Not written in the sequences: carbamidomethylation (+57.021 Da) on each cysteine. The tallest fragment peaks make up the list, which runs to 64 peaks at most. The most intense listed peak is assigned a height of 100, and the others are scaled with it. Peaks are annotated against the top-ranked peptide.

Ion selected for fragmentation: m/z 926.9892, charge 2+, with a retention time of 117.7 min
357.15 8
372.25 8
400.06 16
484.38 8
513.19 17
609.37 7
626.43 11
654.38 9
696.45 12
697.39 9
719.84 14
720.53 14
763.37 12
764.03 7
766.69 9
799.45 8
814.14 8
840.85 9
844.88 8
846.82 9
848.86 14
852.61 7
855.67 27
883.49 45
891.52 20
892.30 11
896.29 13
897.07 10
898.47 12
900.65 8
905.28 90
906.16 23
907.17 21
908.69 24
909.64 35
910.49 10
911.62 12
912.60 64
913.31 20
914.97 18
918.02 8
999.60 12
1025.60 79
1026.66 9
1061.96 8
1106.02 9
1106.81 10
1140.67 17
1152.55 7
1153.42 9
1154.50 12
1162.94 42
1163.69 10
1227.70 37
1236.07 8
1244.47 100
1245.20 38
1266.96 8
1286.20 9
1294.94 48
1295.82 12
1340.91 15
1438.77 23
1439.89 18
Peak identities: 400.06 b3 | 513.19 b4 | 609.37 b5-NH3 | 626.43 b5 | 696.45 b6-NH3 | 799.45 y7 | 911.62 y8-NH3 | 918.02 precursor-H2O^2 | 1025.60 y9 | 1026.66 y9 M+1 | 1140.67 y10 | 1227.70 y11 | 1340.91 y12
Match: (carb)-LNELLSDPEVVNDPKK
Probability correct: 75%

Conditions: Biological source: Bacillus subtilis subsp. subtilis str. 168. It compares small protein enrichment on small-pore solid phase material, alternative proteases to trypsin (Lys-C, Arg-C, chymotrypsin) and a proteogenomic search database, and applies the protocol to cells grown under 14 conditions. Sample details: strain: 168 trp+; material: cells; extract: Lys-C digest; method: LTQ Orbitrap Elite, CID. The proteins were cleaved with trypsin. Fragmentation = CID. The fragment scans are low resolution (about ±0.5 m/z).